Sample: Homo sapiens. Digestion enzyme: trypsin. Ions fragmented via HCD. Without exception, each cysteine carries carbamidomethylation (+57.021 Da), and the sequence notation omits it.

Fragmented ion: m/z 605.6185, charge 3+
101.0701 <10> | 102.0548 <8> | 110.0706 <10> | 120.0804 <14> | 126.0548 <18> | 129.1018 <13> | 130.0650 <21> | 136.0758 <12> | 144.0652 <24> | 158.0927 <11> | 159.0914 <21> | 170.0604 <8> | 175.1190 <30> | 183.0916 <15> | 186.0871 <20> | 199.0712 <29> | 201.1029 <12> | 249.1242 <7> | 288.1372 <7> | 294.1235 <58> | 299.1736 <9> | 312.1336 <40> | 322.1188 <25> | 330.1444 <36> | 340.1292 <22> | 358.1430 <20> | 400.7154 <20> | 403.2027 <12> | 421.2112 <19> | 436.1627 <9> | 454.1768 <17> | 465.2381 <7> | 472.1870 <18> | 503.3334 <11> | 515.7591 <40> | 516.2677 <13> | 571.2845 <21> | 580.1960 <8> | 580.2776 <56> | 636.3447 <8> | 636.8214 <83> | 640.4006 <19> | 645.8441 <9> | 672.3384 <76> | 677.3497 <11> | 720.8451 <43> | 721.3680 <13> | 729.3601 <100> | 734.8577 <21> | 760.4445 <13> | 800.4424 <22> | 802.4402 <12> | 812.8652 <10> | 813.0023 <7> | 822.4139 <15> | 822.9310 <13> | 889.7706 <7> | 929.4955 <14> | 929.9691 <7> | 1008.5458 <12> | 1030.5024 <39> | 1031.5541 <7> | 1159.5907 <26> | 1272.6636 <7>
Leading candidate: (ac)-EWNALETECHSLKR
Chance of being right: 99%
Other candidates: none
Mods: acetylation on the N-terminus | Formula: C77H119N23O26S | Theoretical neutral mass: 1813.8417 Da | Precursor error: -4.4 ppm | Taxon: Homo sapiens | Observed mass: 1813.834 Da
Peak assignments:
m/z 102.0548: E immonium
m/z 110.0706: H immonium
m/z 144.0652: a1
m/z 158.0927: y1-NH3
m/z 159.0914: W immonium
m/z 175.1190: y1
m/z 186.0871: int. NA
m/z 299.1736: int. NAL
m/z 330.1444: a2
m/z 340.1292: b2-H2O
m/z 358.1430: b2
m/z 400.7154: y6++
m/z 454.1768: b3-H2O
m/z 465.2381: y7++
m/z 472.1870: b3
m/z 503.3334: y4
m/z 515.7591: y8++
m/z 571.2845: y9-H2O++
m/z 580.2776: y9++
m/z 636.8214: y10++
m/z 640.4006: y5
m/z 672.3384: y11++
m/z 720.8451: y12-NH3++
m/z 729.3601: y12++
m/z 822.4139: y13++
m/z 1030.5024: y8